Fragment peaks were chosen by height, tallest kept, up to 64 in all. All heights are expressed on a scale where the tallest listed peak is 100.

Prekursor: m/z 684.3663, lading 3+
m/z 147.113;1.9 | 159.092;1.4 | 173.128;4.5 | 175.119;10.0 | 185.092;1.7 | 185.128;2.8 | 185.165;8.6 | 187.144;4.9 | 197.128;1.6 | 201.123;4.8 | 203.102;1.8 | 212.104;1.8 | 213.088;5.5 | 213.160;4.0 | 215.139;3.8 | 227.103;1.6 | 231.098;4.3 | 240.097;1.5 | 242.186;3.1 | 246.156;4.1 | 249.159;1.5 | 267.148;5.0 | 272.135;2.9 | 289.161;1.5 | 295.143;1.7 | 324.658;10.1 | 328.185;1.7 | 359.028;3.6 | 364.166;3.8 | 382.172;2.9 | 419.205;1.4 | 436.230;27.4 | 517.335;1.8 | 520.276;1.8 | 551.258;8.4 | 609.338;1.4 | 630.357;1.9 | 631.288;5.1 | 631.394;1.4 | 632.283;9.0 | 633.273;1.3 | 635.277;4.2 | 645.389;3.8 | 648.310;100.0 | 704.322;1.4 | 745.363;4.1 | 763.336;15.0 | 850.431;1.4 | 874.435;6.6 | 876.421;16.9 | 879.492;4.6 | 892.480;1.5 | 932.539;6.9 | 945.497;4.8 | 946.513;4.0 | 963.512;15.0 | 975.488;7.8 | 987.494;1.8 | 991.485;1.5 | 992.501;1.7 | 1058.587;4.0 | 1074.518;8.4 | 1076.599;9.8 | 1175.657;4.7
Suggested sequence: LKYDLTGTALVIDPDFNR (confident, 99%)
PTMs: none | Molecular formula: C93H147N23O29 | Order not fixed by the main ion series: L1-K2, Y3-D4, L5-T8
Peak annotations: 175.119 -> y1, 289.161 -> y2, 436.230 -> y3, 551.258 -> y4, 648.310 -> y5, 324.658 -> y5^2, 763.336 -> y6, 382.172 -> y6^2, 876.421 -> y7, 975.488 -> y8, 242.186 -> b2, 520.276 -> b4, 892.480 -> b8, 963.512 -> b9, 1076.599 -> b10, 1175.657 -> b11, 272.135 -> y2-NH3, 419.205 -> y3-NH3, 631.288 -> y5-NH3, 945.497 -> b9-H2O, 1058.587 -> b10-H2O, 185.092 -> int(DP-CO), 185.128 -> int(AL), 185.165 -> int(LV-CO), 187.144 -> int(LT-CO), 197.128 -> int(LT-H2O), 213.088 -> int(DP), 213.160 -> int(LV), 215.139 -> int(LT), 328.185 -> int(VID)

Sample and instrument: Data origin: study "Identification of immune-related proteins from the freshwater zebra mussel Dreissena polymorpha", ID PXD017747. The sample analysed here came from Dreissena polymorpha. Proteins were proteolysed with trypsin. Instrument | Q Exactive HF.